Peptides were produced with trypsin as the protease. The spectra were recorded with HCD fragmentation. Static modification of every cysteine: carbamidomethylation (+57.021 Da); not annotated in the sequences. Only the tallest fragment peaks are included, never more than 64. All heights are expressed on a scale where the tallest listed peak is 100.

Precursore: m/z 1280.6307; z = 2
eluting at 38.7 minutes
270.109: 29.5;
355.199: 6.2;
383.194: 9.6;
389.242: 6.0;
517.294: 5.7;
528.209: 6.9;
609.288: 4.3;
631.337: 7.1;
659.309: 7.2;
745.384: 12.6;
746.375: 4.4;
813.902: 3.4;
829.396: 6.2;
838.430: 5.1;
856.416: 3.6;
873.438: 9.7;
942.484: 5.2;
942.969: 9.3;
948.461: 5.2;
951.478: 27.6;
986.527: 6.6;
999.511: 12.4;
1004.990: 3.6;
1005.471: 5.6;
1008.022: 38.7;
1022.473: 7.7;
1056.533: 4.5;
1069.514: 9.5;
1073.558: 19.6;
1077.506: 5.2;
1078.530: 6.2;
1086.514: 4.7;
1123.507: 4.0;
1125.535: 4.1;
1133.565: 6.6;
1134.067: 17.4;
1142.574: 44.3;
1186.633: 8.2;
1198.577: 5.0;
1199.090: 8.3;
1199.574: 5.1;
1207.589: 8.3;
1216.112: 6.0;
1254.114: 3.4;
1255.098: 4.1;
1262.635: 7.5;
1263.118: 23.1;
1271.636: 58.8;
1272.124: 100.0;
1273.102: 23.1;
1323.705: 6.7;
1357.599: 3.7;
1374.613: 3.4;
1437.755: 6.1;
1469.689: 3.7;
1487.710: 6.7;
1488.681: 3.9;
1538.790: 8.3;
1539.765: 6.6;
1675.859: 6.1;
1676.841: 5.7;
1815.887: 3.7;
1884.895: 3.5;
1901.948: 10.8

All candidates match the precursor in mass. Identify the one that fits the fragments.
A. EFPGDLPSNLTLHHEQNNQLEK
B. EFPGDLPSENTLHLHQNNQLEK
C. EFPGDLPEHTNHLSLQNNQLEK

C
Matched fragment ions of the b and y series: 15 for A, 15 for B and 26 for C.

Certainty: firm
Annotated peaks: 1272.124 = precursor-NH3^2+, 1271.636 = precursor-H2O^2+, 1142.574 = y20^2+, 1008.022 = y17^2+, 270.109 = internal PGD, 951.478 = y16^2+, 1073.558 = y9, 1134.067 = b20-H2O^2+, 745.384 = y6, 999.511 = y17-NH3^2+, 1901.948 = y16, 873.438 = y7, 383.194 = internal PGDL, 942.969 = y16-NH3^2+, 1207.589 = b21^2+, 1538.790 = y13, 1186.633 = y10, 1022.473 = b9, 659.309 = b6, 631.337 = y5, 528.209 = b5-H2O, 1487.710 = b13, 1323.705 = y11, 986.527 = y8, 1133.565 = y20-H2O^2+, 1675.859 = y14, 1437.755 = y12, 1216.112 = y21^2+, 389.242 = y3, 517.294 = y4, 1077.506 = b19-H2O^2+, 942.484 = y16-H2O^2+, 838.430 = y14^2+, 1198.577 = b21-H2O^2+, 1086.514 = b19^2+, 1056.533 = y9-NH3, 609.288 = internal PGDLPE, 1123.507 = b10, 1815.887 = b16, 1357.599 = b12-NH3, 1469.689 = b13-H2O, 856.416 = y7-NH3, 1884.895 = y16-NH3, 1374.613 = b12